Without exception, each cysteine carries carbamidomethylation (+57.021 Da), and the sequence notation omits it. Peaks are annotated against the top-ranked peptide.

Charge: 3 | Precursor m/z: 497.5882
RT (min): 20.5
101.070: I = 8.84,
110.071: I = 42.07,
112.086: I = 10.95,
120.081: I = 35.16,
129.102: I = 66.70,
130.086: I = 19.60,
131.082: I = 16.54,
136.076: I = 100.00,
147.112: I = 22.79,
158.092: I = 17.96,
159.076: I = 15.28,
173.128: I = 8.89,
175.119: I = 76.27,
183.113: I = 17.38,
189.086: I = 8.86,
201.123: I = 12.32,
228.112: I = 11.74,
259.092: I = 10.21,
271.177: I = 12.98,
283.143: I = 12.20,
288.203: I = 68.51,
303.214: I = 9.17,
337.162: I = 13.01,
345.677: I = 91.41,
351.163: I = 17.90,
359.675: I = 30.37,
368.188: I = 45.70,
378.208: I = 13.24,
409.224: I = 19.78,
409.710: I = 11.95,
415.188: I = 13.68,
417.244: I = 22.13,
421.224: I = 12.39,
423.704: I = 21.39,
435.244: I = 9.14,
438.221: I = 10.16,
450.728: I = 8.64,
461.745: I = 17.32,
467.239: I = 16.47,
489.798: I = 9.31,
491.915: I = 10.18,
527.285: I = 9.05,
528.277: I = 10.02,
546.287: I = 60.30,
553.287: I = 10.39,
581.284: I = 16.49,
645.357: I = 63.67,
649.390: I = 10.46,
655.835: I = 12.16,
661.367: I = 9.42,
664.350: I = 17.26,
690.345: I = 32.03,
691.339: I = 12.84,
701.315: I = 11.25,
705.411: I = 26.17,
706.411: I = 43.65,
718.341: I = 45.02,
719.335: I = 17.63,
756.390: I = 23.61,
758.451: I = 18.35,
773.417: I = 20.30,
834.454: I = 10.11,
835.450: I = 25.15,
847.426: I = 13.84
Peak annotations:
101.07 immonium Q
110.07 immonium H
112.09 immonium R-NH3
120.08 immonium F
136.08 immonium Y
158.09 y1-NH3
175.12 y1
259.09 int EE
271.18 y2-NH3
283.14 a2
288.20 y2
351.16 b5-NH3++
359.68 b5++
378.21 y6-H2O++
415.19 b6-NH3++
417.24 y3
423.70 b6++
467.24 b3
491.92 parent-NH3+++
528.28 y4-H2O
546.29 y4
553.29 a4
581.28 b4
645.36 y5
655.84 y10-NH3++
664.35 y10++
690.35 a5
701.32 b5-NH3
718.34 b5
756.39 y6-NH3
773.42 y6
Ranking:
- YFRNHQVEELR [very strong, 99%]
Bond coverage: 9 of 10

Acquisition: Sample details: run type: standard. Peptide fragmentation: HCD. The peptides are synthetic standards.